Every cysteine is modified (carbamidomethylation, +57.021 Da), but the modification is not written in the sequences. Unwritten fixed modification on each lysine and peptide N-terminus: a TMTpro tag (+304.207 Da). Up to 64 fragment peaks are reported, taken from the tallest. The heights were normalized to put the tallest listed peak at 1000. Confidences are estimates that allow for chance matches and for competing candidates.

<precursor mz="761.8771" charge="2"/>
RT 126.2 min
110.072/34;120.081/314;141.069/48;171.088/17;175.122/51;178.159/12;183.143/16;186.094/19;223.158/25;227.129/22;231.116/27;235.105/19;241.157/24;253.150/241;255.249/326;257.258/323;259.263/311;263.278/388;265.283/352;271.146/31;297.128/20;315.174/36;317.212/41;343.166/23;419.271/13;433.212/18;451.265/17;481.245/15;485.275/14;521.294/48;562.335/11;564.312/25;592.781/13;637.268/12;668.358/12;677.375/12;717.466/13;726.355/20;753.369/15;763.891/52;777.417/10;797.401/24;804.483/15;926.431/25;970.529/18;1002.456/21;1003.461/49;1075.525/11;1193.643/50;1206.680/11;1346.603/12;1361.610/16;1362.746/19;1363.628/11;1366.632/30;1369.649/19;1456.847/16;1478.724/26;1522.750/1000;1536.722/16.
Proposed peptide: TDFEEFFQR (prob. 90%)
Molecular formula: C64[13C]7H100N14[15N]2O21; Mass error: -1.8 ppm; Backbone bonds with an ion: 5 of 8; Order taken from the database: T1-D2, F6-Q8
Peaks accounted for:
immonium F	120.08
y1	175.12
y3-NH3	433.21
b2	521.29
b3	668.36
y5	726.36
precursor-NH3++	753.37
b4	797.40
b5	926.43
y7	1002.46
precursor	1522.75

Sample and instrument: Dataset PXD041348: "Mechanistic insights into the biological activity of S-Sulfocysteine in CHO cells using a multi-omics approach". Source species: Cricetulus griseus. Sample details: run type: fraction series; strain: CHO-K1 GS; material: cells; extract: tryptic peptides, high pH reversed-phase fraction; fraction: fraction 2. Digested with trypsin. Mass spectrometer: timsTOF Pro.